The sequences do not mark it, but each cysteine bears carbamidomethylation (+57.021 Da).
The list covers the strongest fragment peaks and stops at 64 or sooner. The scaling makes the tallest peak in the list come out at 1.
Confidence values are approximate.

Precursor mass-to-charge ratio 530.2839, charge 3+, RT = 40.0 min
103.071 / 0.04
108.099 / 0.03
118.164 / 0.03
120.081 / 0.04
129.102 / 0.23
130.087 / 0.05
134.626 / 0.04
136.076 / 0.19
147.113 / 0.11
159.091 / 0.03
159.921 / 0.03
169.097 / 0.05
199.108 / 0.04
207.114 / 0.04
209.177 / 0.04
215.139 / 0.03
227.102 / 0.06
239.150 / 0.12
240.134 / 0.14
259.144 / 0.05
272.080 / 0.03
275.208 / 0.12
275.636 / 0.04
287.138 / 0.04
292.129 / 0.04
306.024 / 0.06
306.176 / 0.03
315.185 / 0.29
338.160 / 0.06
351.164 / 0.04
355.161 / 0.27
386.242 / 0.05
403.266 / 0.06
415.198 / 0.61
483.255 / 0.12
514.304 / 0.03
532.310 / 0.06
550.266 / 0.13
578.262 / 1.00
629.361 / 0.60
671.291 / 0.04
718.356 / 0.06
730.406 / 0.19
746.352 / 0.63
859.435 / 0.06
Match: (+26)-PYQYPALTPEQKK
Probability: 90%
Precursor error: +0.1 ppm
Backbone bonds with an ion: 10 of 12
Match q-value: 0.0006
Order not shown by the fragments: P1-Y2, P5-A6
Fragment ions: 129.102 [y1-H2O], 130.087 [y1-NH3], 136.076 [immonium Y], 147.113 [y1], 169.097 [int(PA)], 199.108 [int(TP)], 215.139 [int(LT)], 227.102 [int(PE)], 259.144 [a2], 275.208 [y2], 287.138 [b2], 292.129 [int(YQ)], 306.176 [y5-H2O²⁺], 315.185 [y5²⁺], 355.161 [int(PEQ)], 386.242 [y3-NH3], 403.266 [y3], 415.198 [b3], 483.255 [int(PEQK)], 532.310 [y4], 550.266 [a4], 578.262 [b4], 629.361 [y5], 718.356 [a6], 730.406 [y6], 746.352 [b6], 859.435 [b7]

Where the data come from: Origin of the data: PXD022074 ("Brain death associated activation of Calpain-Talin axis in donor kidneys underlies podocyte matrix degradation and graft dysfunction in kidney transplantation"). The sample is from Homo sapiens. The protease here was trypsin. Spectra were acquired on Q Exactive HF.